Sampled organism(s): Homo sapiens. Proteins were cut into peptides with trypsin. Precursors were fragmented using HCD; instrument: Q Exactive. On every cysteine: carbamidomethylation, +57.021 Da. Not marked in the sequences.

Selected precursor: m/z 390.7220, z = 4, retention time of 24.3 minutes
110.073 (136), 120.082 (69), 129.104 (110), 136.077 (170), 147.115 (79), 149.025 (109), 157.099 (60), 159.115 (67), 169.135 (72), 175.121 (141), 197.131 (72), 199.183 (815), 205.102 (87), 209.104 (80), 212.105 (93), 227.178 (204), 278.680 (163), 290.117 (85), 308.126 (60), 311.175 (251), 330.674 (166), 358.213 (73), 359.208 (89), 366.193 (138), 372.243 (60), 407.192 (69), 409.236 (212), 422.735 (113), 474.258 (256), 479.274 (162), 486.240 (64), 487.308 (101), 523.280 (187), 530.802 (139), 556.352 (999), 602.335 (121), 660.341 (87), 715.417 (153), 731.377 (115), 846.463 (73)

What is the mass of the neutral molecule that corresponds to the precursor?
The m/z less the proton mass (1.00728), all multiplied by 4, is 1558.859 Da.

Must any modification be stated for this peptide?
No.

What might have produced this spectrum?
{"YGSVPVLLAHNPHR": 0.99}

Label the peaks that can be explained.
y1 +R (175.121) | y3 +PH (409.236) | y4 +N (523.280) | y5 +H (660.341) | y5 2+ (330.674) | y6 +A (731.377) | y6 2+ (366.193) | y7 2+ +L (422.735) | y8 2+ +L (479.274) | b3 +YGS (308.126) | b3-H2O (290.117) | b5-H2O (486.240) | immonium H (110.073) | immonium Y (136.077)

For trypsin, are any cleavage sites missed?
It has none.

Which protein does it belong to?
Neutral alpha-glucosidase AB (GANAB, Q14697), residues 296 to 309.

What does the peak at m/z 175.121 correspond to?
m/z 175.121 is identified as y1, representing the last residue (R), charge 1+.